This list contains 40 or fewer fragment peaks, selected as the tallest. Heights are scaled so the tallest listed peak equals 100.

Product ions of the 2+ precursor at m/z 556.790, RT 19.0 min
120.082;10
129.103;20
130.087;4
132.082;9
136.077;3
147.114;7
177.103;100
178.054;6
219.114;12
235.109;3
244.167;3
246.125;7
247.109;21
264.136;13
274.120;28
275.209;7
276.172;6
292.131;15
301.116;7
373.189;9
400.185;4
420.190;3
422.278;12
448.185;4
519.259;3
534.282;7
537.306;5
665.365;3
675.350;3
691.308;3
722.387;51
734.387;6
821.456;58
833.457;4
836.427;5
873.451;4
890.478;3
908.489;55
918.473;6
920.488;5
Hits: {"[Carbamidomethyl]-FSVGQDFKK": "likely"}
Fragment annotation: 177.10 a1; 821.46 y7; 908.49 y8; 722.39 y6; 274.12 b2-H2O; 129.10 y1-H2O; 292.13 b2; 264.14 a2; 422.28 y3; 120.08 F immonium; 373.19 b3-H2O; 275.21 y2; 147.11 y1; 301.12 GQD internal; 276.17 FK internal; 537.31 y4; 448.19 GQDF internal; 130.09 y1-NH3; 400.19 VGQD internal; 665.37 y5; 691.31 b6; 890.48 y8-H2O; 519.26 QDFK internal

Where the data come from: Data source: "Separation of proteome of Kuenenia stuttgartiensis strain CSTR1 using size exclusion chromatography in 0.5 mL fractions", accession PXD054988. This sample is of Candidatus Kuenenia stuttgartensis origin. The proteins were cleaved with trypsin. The spectra come from Orbitrap Fusion, and fragmentation was by HCD.